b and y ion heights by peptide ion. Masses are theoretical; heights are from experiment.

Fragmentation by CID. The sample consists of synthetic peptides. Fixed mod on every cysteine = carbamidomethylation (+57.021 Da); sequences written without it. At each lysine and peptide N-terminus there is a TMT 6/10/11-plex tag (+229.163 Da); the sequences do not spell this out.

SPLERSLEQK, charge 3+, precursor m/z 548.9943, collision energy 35
188.642 3 y1++
317.202 18 b1
376.276 23 y1
406.745 18 b5++
414.255 2 b2
450.261 8 b6++
495.301 48 y6++
504.334 45 y2
506.803 5 b7++
527.339 18 b3
571.324 42 b8++
616.364 6 y8++
633.377 23 y3
635.354 15 b9++
656.382 32 b4
664.890 80 y9++
746.461 100 y4
833.493 15 y5
1141.641 2 b8

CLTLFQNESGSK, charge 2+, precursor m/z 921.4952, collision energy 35
376.276 18 y1
390.201 39 b1
463.308 9 y2
503.285 35 b2
520.329 23 y3
604.333 67 b3
607.361 59 y4
717.417 63 b4
736.404 21 y5
850.447 52 y6
864.485 61 b5
978.505 45 y7
992.544 38 b6
1106.587 20 b7
1125.574 100 y8
1235.629 41 b8
1238.658 51 y9
1322.661 18 b9
1339.706 51 y10
1379.683 7 b10
1452.790 29 y11
1466.715 14 b11

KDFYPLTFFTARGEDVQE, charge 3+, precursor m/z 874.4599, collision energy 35
276.119 2 y2
294.218 4 b1++
351.731 61 b2++
416.693 2 y7++
425.265 20 b3++
502.736 2 y9++
506.797 55 b4++
555.323 21 b5++
587.428 5 b1
611.865 46 b6++
619.257 4 y5
649.804 11 y11++
662.389 36 b7++
676.278 4 y6
702.455 20 b2
735.924 36 b8++
805.396 16 y14++
809.458 20 b9++
832.380 11 y7
849.523 14 b3
859.982 20 b10++
886.928 4 y15++
895.500 4 b11++
903.417 9 y8
973.551 30 b12++
1002.061 4 b13++
1004.464 21 y9
1012.587 36 b4
1066.583 25 b14++
1109.640 4 b5
1124.096 77 b15++
1151.533 27 y10
1173.630 100 b16++
1222.724 4 b6
1237.660 27 b17++
1298.601 18 y11
1323.771 2 b7
1399.649 16 y12
1512.733 2 y13
1609.786 16 y14
1772.849 4 y15
1919.917 5 y16

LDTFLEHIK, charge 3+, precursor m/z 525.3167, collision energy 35
313.713 41 y3++
343.254 3 b1
376.276 92 y1
378.234 6 y4++
434.776 5 y5++
458.281 19 b2
489.360 76 y2
508.311 8 y6++
543.295 100 b7++
558.834 14 y7++
559.329 13 b3
599.837 23 b8++
616.348 3 y8++
626.419 24 y3
706.397 25 b4
755.461 6 y4
819.481 20 b5
868.545 1 y5
948.524 46 b6
1085.583 1 b7

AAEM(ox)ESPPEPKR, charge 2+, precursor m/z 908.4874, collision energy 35
301.207 9 b1
372.244 6 b2
476.793 4 y6++
501.287 26 b3
520.309 6 y7++
532.377 2 y2
584.830 11 y8++
629.430 100 y3
648.322 4 b4
658.348 10 y9++
758.472 8 y4
777.365 34 b5
821.432 8 b11++
855.525 15 y5
864.397 54 b6
952.578 81 y6
961.450 2 b7
1039.610 47 y7
1168.652 11 y8
1187.545 60 b9
1315.688 13 y9
1444.730 5 y10
1515.767 8 y11
1641.856 11 b11

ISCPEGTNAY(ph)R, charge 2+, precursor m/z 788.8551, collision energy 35
343.254 54 b1
381.153 3 y6++
418.149 22 y2
430.286 30 b2
445.674 24 y7++
489.186 49 y3
494.200 4 y8++
574.216 13 y9++
590.317 85 b3
603.229 74 y4
617.732 48 y10++
687.370 25 b4
704.276 37 y5
761.298 100 y6
816.412 73 b5
873.434 20 b6
890.340 5 y7
974.481 34 b7
987.393 78 y8
1088.524 23 b8
1147.424 10 y9
1159.562 32 b9
1234.456 61 y10
1402.591 31 b10

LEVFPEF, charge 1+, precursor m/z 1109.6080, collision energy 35
343.254 5 b1
392.182 1 y3
472.297 38 b2
539.250 2 y4
571.365 52 b3
718.434 100 b4
767.361 1 y6
815.486 5 b5
944.529 67 b6

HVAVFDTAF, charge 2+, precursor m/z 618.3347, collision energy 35
237.123 3 y2
318.705 6 b4++
367.229 3 b1
392.239 9 b5++
449.753 51 b6++
453.198 3 y4
466.298 9 b2
500.277 100 b7++
535.795 97 b8++
537.335 17 b3
600.266 23 y5
636.403 54 b4
699.335 6 y6
783.471 29 b5
898.498 17 b6
999.546 6 b7
1070.583 3 b8

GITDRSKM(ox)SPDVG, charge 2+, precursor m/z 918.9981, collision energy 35
608.874 2 b7++
611.327 6 y9++
616.350 12 b4
682.392 2 b8++
725.908 3 b9++
772.451 5 b5
831.948 100 b11++
859.484 2 b6
881.482 10 b12++
1221.646 6 y9

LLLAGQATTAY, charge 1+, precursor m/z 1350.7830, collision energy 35
455.214 3 y4
456.338 31 b2
569.422 56 b3
640.460 58 b4
697.481 29 b5
825.540 97 b6
895.452 4 y9
896.577 100 b7
997.624 74 b8
1008.536 3 y10
1098.672 48 b9
1169.709 73 b10

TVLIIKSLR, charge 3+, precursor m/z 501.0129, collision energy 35
175.119 47 y1
288.203 10 y2
331.218 13 b1
366.750 7 y4++
375.235 10 y3
423.292 13 y5++
430.286 27 b2
479.834 30 y6++
536.376 20 y7++
543.370 53 b3
563.902 73 b6++
585.910 33 y8++
607.418 93 b7++
656.454 53 b4
663.960 100 b8++
732.493 7 y4
769.539 7 b5
845.577 13 y5
958.661 3 y6

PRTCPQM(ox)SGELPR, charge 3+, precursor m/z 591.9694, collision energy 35
385.256 2 y3
485.261 2 b6++
571.320 100 y5
658.352 2 y6
695.326 3 b10++
751.868 2 b11++
800.395 1 b12++

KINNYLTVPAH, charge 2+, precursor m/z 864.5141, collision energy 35
324.167 40 y3
423.235 4 y4
524.283 3 y5
546.334 6 b5++
587.428 4 b1
602.876 14 b6++
637.367 1 y6
653.400 44 b7++
700.512 2 b2
702.934 59 b8++
751.461 4 b9++
786.979 43 b10++
800.430 6 y7
814.555 10 b3
928.598 3 b4
1091.661 4 b5
1141.600 1 y10
1204.745 11 b6
1305.793 18 b7
1404.861 100 b8
1572.951 9 b10